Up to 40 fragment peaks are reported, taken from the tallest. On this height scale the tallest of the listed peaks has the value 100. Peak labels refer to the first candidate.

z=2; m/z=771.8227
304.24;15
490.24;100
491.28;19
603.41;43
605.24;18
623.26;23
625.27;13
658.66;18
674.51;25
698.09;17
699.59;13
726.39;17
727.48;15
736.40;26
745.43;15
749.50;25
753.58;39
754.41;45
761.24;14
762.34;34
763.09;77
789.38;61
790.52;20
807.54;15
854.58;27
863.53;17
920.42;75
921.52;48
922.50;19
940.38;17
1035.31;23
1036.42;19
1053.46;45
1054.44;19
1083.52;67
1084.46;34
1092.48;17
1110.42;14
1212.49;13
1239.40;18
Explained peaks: 304.24 y2, 490.24 y4, 603.41 y5, 674.51 y6, 789.38 y7, 920.42 y8, 1083.52 y9, 1212.49 y10, 623.26 b6, 754.41 b7, 940.38 b9, 1053.46 b10, 1110.42 b11, 1239.40 b12, 605.24 b6-H2O, 1092.48 b11-H2O, 763.09 precursor-H2O²⁺, 491.28 y4+i, 790.52 y7+i, 921.52 y8+i, 1054.44 b10+i, 1084.46 y9+i
Top hit: GSADEYMDALGEER
P(correct): 99%
Modified residues: none
Elemental formula: C62H95N17O27S
Precursor error: +0.3 ppm
Bond coverage: 9 of 13
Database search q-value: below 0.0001
Precursor neutral mass: 1541.631 Da
Order taken from the database: G1-D4, E13-R14

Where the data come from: The study covers Bathymodiolus thermophilus and Bathymodiolus azoricus. The sample: material: gill tissue. Digestion was done with trypsin. MS2 resolution: low (0.5 m/z tolerance).